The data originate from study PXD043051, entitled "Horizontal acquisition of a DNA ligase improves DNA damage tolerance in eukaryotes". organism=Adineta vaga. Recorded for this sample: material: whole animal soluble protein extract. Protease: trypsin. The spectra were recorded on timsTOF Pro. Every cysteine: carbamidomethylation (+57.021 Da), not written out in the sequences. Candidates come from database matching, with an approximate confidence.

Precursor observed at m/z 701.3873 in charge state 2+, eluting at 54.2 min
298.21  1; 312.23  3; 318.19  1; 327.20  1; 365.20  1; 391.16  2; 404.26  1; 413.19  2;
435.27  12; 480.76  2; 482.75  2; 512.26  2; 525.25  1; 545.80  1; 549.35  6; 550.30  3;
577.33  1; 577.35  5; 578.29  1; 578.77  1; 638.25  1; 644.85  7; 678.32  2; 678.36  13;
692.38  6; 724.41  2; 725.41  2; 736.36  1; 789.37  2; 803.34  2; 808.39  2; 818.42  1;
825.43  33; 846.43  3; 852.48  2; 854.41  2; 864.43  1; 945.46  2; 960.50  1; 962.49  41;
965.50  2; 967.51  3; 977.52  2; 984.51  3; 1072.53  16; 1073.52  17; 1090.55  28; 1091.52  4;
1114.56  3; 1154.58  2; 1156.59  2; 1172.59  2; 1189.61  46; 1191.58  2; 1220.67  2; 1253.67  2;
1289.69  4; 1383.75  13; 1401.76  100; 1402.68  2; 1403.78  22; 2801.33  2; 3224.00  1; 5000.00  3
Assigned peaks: y3 435.27, y4 550.30, y5 678.36, y6 825.43, y7 962.49, y8 1090.55, y9 1189.61, y10++ 644.85, b3 312.23, b5 577.35, b6 724.41, b7 852.48, b8 967.51, b9 1114.56, y7-NH3 945.46, y8-H2O 1072.53, y8-NH3 1073.52, y9-NH3 1172.59, a5 549.35, prec-H2O++ 692.38, prec 1401.76, int VVQ 327.20, int FQD 391.16, int QHF 413.19
Rank 1: LVVQHFQDFIR
Estimated probability: 99%
Mods: none; Chemical formula: C66H100N18O16; Explained intensity: 77%; Cleavages seen: 9 of 10; Precursor neutral mass: 1400.760 Da; Residues whose order the peaks leave open: I10-R11